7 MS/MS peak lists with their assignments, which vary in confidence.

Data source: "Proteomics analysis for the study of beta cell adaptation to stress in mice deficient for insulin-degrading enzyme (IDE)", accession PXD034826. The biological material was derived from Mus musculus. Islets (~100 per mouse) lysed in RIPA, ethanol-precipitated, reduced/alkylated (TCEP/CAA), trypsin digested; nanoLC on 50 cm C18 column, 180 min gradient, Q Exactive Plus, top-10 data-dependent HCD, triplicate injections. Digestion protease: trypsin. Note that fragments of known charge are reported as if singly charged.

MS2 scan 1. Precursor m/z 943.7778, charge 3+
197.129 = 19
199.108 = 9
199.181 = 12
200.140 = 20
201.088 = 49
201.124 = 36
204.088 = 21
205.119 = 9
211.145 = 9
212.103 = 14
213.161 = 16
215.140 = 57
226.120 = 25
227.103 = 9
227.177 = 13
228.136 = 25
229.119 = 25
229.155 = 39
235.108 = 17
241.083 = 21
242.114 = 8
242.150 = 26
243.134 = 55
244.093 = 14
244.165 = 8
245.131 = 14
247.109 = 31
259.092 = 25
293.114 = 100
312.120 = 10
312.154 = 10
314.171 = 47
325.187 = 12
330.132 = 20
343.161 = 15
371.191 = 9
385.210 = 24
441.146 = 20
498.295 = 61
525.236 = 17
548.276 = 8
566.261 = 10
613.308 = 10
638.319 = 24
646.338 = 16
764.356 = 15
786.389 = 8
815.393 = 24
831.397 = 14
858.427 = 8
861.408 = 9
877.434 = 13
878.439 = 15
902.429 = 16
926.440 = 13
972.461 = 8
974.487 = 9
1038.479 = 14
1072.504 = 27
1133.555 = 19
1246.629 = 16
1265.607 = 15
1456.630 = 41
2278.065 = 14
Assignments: 215.140 [a2], 243.134 [b2], 293.114 [y2-H2O], 312.120 [internal EEA-H2O], 314.171 [b3], 330.132 [internal EEA], 385.210 [b4], 548.276 [b5], 764.356 [b7], 877.434 [b8], 974.487 [b17 2+], 1133.555 [b10], 1246.629 [b11]
Sequence: LEAAYTDLQQILESEKDLEEAEEY - 0.90

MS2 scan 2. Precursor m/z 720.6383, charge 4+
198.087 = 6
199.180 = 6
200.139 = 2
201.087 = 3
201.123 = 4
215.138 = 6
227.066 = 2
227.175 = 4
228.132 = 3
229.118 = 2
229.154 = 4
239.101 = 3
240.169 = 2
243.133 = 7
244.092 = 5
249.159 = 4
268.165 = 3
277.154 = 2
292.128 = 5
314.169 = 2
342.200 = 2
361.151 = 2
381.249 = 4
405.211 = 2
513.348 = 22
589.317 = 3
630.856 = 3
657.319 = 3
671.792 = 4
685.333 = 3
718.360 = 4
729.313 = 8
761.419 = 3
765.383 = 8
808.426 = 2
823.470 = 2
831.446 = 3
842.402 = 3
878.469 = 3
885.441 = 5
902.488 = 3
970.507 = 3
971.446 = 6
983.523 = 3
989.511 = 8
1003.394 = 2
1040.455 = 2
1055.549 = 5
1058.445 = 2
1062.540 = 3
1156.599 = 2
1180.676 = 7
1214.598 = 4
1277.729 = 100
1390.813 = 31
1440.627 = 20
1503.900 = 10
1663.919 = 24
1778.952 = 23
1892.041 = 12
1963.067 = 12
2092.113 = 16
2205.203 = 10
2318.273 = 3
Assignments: 198.087 [b3-H2O], 199.180 [internal LL-CO], 201.087 [internal EA], 201.123 [internal LD-CO], 215.138 [internal TL], 227.175 [internal LL], 229.118 [internal LD], 243.133 [internal LE], 314.169 [internal LEA], 513.348 [y4], 630.856 [y11-NH3 2+], 657.319 [b8-H2O], 823.470 [y14-H2O 2+], 1180.676 [y10], 1277.729 [y11], 1390.813 [y12], 1503.900 [y13], 1663.919 [y14], 1778.952 [y15], 1892.041 [y16], 1963.067 [y17], 2092.113 [y18], 2205.203 [y19], 2318.273 [y20]
Sequence: GSASGTTLLEALDC(cam)ILPPTRPTDKPLR - 0.99

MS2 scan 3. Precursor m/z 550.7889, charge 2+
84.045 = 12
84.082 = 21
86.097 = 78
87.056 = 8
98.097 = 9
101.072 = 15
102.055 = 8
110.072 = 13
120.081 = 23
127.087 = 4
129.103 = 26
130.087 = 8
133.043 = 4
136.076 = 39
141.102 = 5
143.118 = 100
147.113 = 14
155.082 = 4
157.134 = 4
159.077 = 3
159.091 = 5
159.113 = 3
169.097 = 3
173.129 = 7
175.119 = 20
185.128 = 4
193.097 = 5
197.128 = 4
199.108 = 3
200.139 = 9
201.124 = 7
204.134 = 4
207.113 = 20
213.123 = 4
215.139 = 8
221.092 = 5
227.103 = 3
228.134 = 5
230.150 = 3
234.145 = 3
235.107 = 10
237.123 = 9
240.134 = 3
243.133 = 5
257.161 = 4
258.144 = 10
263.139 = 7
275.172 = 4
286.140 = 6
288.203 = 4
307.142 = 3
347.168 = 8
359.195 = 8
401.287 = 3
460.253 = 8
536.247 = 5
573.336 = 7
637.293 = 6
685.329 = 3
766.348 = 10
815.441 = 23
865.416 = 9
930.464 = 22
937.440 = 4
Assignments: 84.045 [immonium Q-NH3], 86.097 [immonium L/I], 87.056 [immonium N], 101.072 [immonium Q], 143.118 [a1], 175.119 [y1], 258.144 [a2], 286.140 [b2], 288.203 [y2], 401.287 [y3], 815.441 [y7], 930.464 [y8]
Sequence: (cam)-LDGNQDLIR - 0.65

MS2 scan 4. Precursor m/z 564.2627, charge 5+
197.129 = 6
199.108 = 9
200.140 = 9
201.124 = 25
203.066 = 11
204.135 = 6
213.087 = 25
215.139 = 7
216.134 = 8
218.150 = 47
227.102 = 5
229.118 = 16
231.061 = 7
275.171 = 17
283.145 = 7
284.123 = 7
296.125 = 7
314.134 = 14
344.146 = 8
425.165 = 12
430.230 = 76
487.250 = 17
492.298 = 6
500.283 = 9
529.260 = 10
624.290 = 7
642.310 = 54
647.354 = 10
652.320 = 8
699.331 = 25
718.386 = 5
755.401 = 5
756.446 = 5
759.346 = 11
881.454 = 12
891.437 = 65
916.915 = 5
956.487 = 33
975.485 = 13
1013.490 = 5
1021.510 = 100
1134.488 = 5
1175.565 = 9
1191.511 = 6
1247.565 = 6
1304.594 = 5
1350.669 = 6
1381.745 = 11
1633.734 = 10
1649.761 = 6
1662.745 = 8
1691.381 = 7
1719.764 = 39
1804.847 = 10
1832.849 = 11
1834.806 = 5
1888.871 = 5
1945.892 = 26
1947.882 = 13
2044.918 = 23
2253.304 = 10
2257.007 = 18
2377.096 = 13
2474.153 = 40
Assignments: none
Sequence: not identified

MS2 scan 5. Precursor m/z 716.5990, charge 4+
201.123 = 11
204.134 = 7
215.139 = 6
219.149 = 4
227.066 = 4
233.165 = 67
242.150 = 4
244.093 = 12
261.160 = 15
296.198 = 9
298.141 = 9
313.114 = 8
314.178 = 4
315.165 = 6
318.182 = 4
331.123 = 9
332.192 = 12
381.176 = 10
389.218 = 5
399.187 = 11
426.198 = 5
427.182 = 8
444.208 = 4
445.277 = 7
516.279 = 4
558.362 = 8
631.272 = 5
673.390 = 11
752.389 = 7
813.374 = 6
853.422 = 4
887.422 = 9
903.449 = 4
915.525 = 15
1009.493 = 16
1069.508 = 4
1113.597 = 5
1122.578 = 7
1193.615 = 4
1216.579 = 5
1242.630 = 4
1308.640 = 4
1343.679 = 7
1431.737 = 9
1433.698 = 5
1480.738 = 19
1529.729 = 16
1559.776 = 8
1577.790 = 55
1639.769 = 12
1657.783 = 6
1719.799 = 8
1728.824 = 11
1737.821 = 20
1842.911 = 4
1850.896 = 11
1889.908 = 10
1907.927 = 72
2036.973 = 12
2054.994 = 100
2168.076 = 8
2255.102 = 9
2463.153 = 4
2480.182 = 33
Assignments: 204.134 [y2], 233.165 [a2], 261.160 [b2], 315.165 [y3-NH3], 318.182 [internal IFG], 332.192 [y3], 389.218 [b3], 445.277 [y4], 558.362 [y5], 631.272 [b5-NH3], 673.390 [y6], 887.422 [b22 3+], 915.525 [y8], 1242.630 [y11-H2O]
Sequence: FIQD(cam)SIFGLC(cam)PHMTEDNKDLIQGK - 0.15 / FIQDSIFGLC(cam)PHM(cam)TEDNKDLIQGK - 0.15 / FIQDSIFGLC(cam)PH(cam)MTEDNKDLIQGK - 0.05

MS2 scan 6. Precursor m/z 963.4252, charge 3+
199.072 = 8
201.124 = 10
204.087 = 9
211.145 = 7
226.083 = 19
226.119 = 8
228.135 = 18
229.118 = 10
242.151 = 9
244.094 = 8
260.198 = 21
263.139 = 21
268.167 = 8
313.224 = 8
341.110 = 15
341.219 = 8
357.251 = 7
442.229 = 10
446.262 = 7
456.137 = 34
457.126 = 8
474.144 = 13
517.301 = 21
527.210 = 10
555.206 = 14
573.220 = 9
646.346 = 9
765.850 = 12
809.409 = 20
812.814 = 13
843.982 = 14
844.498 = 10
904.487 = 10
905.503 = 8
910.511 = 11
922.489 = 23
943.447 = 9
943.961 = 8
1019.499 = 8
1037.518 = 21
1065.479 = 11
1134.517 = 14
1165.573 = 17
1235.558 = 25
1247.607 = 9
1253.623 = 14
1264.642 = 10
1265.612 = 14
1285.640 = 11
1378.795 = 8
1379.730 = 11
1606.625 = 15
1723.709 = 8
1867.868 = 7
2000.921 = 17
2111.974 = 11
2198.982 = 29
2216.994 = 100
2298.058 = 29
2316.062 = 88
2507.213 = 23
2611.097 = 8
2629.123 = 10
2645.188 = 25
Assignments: 201.124 [internal DL-CO], 226.083 [b2-H2O], 228.135 [internal VQ], 229.118 [internal DL], 244.094 [b2], 260.198 [y2], 341.110 [b3-H2O], 341.219 [internal LVQ], 446.262 [y4], 456.137 [b4-H2O], 457.126 [b4-NH3], 474.144 [b4], 517.301 [y5], 555.206 [b5-H2O], 573.220 [b5], 646.346 [y6], 809.409 [y7], 904.487 [y8-H2O], 922.489 [y8], 943.447 [y16 2+], 1019.499 [y9-H2O], 1037.518 [y9], 1065.479 [y18 2+], 1165.573 [y10], 1247.607 [y11-NH3], 1264.642 [y11], 1606.625 [b14-H2O], 1723.709 [b15], 1867.868 [y16-H2O], 2000.921 [y17], 2111.974 [y18-H2O], 2198.982 [y19-H2O], 2216.994 [y19], 2298.058 [y20-H2O], 2316.062 [y20], 2611.097 [b23-H2O], 2645.188 [y23]
Sequence: ENDDVVSEDLVQQDVQDLYEAGELK with a calcium ion in place of two protons (+37.947 Da) (unlocalised) - 0.90

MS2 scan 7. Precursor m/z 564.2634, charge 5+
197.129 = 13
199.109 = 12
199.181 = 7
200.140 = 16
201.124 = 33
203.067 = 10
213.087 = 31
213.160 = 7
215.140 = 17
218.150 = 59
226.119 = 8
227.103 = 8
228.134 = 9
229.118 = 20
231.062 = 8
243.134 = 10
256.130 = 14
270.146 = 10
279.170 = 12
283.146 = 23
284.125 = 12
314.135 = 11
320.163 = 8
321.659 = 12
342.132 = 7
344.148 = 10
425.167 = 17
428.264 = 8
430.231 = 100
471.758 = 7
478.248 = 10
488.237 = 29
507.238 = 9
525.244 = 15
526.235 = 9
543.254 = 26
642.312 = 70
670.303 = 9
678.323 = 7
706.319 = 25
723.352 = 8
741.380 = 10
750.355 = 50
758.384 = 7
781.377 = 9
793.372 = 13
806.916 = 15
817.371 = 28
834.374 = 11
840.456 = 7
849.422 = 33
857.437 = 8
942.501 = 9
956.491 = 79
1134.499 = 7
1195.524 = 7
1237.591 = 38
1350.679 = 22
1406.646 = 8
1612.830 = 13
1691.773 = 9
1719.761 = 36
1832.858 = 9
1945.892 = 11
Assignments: 200.140 [y2-H2O], 201.124 [a2], 218.150 [y2], 229.118 [b2], 284.125 [internal PDA], 314.135 [internal DPT], 321.659 [y6 2+], 342.132 [internal PED], 344.148 [b3], 425.167 [internal PDPD], 430.231 [y4], 642.312 [y6], 1195.524 [b11-H2O], 1237.591 [y21 2+], 1945.892 [y16]
Sequence: IDDPTDSKPEDWDKPEH(cam)IPDPDAK - 0.10 / IDDPTDSKPEDWD(cam)KPEHIPDPDAK - 0.05 / IDDPTDSKPEDWDK(cam)PEHIPDPDAK - 0.05